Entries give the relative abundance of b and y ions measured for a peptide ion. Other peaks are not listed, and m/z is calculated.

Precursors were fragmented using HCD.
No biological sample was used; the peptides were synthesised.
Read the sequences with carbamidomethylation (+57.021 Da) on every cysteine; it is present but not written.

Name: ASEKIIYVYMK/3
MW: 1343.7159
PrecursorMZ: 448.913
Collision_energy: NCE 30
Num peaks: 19
147.113 44 y1
159.076 16 b2
270.646 2 y4++
278.153 56 y2
288.119 2 b3
352.178 2 y5++
416.214 23 b4
441.217 100 y3
529.298 85 b5
540.285 67 y4
593.831 1 y9++
637.347 25 y10++
642.382 45 b6
703.348 75 y5
805.445 19 b7
816.432 38 y6
904.514 2 b8
929.516 30 y7
1057.611 6 y8

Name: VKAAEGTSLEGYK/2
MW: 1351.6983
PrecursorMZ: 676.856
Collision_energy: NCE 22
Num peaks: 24
147.113 5 y1
228.171 48 b2
299.208 9 b3
310.176 2 y2
367.198 10 y3
370.245 7 b4
496.240 3 y4
499.287 18 b5
556.309 2 b6
563.275 1 y11++
609.324 2 y5
627.322 37 y12++
657.357 3 b7
696.356 6 y6
744.389 2 b8
797.404 4 y7
854.425 35 y8
857.473 1 b9
983.468 21 y9
986.515 8 b10
1043.537 2 b11
1054.505 26 y10
1125.542 100 y11
1206.600 6 b12

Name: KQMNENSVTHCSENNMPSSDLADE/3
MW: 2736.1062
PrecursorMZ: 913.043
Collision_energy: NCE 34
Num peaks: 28
148.060 71 y1
257.161 9 b2
263.087 100 y2
316.147 16 b5++
334.124 23 y3
388.201 7 b3
447.209 7 y4
562.235 1 y5
585.272 6 b10++
631.287 9 b5
649.268 1 y6
665.287 7 b11++
708.803 9 b12++
745.330 6 b6
773.325 16 b13++
830.346 29 b14++
832.362 7 b7
833.352 57 y8
887.368 97 b15++
931.430 11 b8
952.888 61 b16++
953.383 59 y17++
964.393 3 y9
1001.414 4 b17++
1032.478 9 b9
1145.960 17 b20++
1169.537 10 b10
1202.502 3 b21++

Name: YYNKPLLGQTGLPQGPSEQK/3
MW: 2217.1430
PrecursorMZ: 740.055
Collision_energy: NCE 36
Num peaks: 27
147.113 10 y1
275.171 11 y2
294.653 1 y5++
327.134 14 b2
387.193 2 y7++
404.214 3 y3
435.719 28 y8++
441.177 6 b3
491.246 5 y4
492.261 2 y9++
569.272 4 b4
588.299 22 y5
645.320 67 y6
666.325 2 b5
773.379 7 y7
779.409 6 b6
870.432 100 y8
892.493 10 b7
949.514 6 b8
983.516 4 y9
1040.537 7 y10
1077.573 3 b9
1141.585 5 y11
1235.642 6 b11
1269.643 2 y12
1326.665 1 y13
1348.726 1 b12

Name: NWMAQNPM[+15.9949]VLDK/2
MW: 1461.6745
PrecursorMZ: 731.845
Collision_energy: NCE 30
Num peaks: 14
147.113 13 y1
262.140 19 y2
301.130 100 b2
375.224 22 y3
432.170 62 b3
474.292 5 y4
480.745 3 y8++
503.207 14 b4
674.823 3 y11++
718.380 71 y6
832.423 36 y7
960.482 31 y8
1031.519 78 y9
1162.559 72 y10